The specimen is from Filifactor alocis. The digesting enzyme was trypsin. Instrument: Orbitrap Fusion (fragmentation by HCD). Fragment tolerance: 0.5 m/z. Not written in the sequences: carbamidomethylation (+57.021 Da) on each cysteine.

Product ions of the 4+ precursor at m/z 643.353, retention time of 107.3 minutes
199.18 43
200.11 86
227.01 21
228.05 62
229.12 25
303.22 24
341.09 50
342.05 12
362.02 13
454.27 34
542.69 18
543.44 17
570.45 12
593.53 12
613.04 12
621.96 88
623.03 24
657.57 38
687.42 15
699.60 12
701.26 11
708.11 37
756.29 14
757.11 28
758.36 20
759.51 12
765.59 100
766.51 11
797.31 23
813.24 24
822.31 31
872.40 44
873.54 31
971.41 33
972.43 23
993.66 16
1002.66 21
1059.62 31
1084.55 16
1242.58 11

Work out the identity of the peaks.
- 303.22: y2 +RK
- 687.42: y6
- 758.36: y7 +A
- 872.40: y8 +N
- 971.41: y9 +V
- 1084.55: y10 +L
- 593.53: y11++ +T
- 1242.58: y12 +G
- 621.96: y12++
- 657.57: y13++ +A
- 708.11: y14++ +T
- 765.59: y15++ +D
- 822.31: y16++ +I
- 1002.66: y19++ +DDM
- 228.05: b2 +NI
- 341.09: b3 +L
- 454.27: b4 +L
- 797.31: b7 +IDD
- 756.29: y15-H2O++
- 993.66: y19-H2O++
- 200.11: a2
- 759.51: y7 isotope
- 873.54: y8 isotope
- 972.43: y9 isotope

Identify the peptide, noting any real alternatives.
NILLIDDMIDTAGTLVNAAEAIRK
Posterior probability: 99%
Could also be: none found

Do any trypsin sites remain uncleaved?
1 (after R23).

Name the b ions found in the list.
b2, b3, b4 and b7.

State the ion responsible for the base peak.
Ion: y15++. m/z: 765.59. Corresponds to the last 15 residues (DTAGTLVNAAEAIRK), charge 2+.